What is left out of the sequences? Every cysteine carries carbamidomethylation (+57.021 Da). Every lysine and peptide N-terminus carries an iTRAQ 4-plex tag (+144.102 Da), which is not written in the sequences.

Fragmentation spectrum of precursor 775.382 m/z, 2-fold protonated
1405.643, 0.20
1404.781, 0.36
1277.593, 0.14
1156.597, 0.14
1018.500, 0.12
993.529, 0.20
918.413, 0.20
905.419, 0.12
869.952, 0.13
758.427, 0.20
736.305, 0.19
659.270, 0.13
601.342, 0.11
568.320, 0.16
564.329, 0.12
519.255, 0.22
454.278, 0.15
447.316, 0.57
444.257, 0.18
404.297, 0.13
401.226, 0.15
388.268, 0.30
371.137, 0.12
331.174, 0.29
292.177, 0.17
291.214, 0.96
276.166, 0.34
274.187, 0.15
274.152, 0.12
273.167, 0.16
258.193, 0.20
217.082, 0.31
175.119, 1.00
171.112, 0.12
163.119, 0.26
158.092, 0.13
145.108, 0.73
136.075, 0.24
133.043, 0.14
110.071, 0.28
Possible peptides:
1) QQMLENQMEVR, probability 0.99
Modified residues: only the fixed ones
Cleavages seen: 6 of 10
Protein: Spectrin beta chain, non-erythrocytic 1 (Sptbn1, Q62261)
Neutral mass: 1548.749 Da
Order not fixed by the main ion series: E5-E9
Peak annotations: whole tag 145.108, y1-NH3 158.092, y1 175.119, b1 273.167, y2 274.187, b2 401.226, y7 905.419, y8 1018.500, y10 1277.593

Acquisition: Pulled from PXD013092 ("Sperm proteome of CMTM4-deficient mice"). The analysed material came from Mus musculus. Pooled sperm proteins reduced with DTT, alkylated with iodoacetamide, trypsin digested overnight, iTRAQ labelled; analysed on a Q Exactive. Conditions of this sample: material: sperm; itraq mix: Cmtm4 knockout and wild type. Digestion protease: trypsin. Recorded on Q Exactive.